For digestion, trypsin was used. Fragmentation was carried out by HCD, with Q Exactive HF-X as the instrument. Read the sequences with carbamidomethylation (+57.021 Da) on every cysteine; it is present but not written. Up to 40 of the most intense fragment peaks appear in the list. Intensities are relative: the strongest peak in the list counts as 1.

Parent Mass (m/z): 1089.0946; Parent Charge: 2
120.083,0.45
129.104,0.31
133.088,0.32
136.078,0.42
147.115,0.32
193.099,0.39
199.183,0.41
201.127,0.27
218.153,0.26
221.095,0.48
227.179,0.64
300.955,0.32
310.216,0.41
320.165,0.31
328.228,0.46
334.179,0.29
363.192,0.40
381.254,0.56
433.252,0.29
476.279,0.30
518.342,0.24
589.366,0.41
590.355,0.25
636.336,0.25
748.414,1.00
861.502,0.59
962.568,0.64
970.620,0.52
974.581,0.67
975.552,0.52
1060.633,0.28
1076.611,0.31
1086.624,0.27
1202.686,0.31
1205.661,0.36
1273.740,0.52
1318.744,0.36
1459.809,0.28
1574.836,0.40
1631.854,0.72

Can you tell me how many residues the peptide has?
Number of residues: 21.

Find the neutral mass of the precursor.
Multiplying (m/z − 1.00728) by 2 gives a neutral mass of 2176.175 Da.

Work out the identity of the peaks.
y1 = 147.115 | y2 = 218.153 | y7 = 748.414 | y8 = 861.502 | y9 = 974.581 | y12 = 1273.740 | y14 = 1459.809 | y15 = 1574.836 | y16 = 1631.854 | b2 = 227.179 | b3 = 328.228 | y1-H2O = 129.104 | y2-NH3 = 201.127 | b3-H2O = 310.216 | b4-H2O = 381.254 | a2 = 199.183 | internal-TAF = 320.165 | internal-LTAF = 433.252 | imm(F) = 120.083

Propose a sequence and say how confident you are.
LLTAFGN[Deamidated]GEADILLGTQMIAK
Confidence: 0.98

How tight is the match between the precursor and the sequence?
We calculate m/z 1089.0798, so the error is +13.6 ppm.